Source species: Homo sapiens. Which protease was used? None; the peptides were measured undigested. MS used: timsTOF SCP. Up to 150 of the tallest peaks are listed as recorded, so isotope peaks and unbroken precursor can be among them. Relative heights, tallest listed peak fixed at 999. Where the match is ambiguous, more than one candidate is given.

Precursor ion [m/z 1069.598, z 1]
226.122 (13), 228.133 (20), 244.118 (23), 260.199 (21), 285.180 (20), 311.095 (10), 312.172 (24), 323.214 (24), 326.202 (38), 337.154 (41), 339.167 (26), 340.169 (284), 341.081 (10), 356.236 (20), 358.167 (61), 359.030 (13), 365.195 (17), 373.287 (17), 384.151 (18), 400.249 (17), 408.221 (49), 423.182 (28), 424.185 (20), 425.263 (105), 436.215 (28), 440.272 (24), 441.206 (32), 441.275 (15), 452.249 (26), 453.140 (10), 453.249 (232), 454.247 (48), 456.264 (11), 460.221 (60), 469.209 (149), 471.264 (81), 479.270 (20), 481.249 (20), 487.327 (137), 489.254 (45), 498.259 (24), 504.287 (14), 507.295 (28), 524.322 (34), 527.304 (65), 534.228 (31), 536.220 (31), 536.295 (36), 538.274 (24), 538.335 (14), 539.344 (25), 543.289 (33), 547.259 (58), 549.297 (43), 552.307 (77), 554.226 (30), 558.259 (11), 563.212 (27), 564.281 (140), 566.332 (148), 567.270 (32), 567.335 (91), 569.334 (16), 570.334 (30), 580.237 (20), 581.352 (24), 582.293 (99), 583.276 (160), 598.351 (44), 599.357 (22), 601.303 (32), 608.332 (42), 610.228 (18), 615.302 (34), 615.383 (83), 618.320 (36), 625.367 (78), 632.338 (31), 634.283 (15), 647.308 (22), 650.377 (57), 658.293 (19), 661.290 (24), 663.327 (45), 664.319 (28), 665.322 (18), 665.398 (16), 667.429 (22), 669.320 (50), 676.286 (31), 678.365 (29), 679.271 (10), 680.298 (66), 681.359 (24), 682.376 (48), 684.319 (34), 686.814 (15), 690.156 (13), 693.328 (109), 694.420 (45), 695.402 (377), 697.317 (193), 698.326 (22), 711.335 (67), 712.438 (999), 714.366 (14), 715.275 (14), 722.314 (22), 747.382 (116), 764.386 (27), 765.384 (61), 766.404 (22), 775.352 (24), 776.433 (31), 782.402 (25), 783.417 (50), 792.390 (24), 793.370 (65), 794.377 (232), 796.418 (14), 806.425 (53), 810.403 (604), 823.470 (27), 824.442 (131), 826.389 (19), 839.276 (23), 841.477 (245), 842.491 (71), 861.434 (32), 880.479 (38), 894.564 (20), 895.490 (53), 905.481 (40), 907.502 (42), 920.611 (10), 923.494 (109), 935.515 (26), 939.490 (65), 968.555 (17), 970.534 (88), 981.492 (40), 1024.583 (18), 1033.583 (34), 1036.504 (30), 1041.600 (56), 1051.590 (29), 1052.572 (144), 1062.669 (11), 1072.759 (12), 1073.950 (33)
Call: VEEPQNLIK
Probability correct: 99%
Chemical formula: C47H80N12O16; Calculated mass: 1068.5815 Da; Share of listed intensity explained: 55%; Backbone bonds with an ion: 8 of 8; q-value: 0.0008; Protein: Albumin (ALB, P02768); Position in protein: 405-413; Organism: Homo sapiens; Neutral mass: 1068.591 Da; Residues the ladder does not order: none
Peak labels:
226.122,int(PQ)
228.133,int(NL)
260.199,y(2)
340.169,int(PQN)
358.167,b(3)
373.287,y(3)
453.249,int(PQNL)
454.247,int(PQNL) M+1
469.209,int(EPQN)
487.327,y(4)
566.332,int(PQNLI)
567.335,int(PQNLI) M+1
583.276,b(5)
598.351,y(5)-17
599.357,y(5)-17 M+1
615.383,y(5)
669.320,a(6)
680.298,b(6)-17
695.402,y(6)-17
697.317,b(6)
698.326,b(6) M+1
712.438,y(6)
782.402,a(7)
792.390,b(7)-18
793.370,b(7)-17
810.403,b(7)
823.470,y(7)-18
824.442,y(7)-17
841.477,y(7)
842.491,y(7) M+1
895.490,a(8)
905.481,b(8)-18
923.494,b(8)
970.534,y(8)
1051.590,prec-18
1052.572,prec-17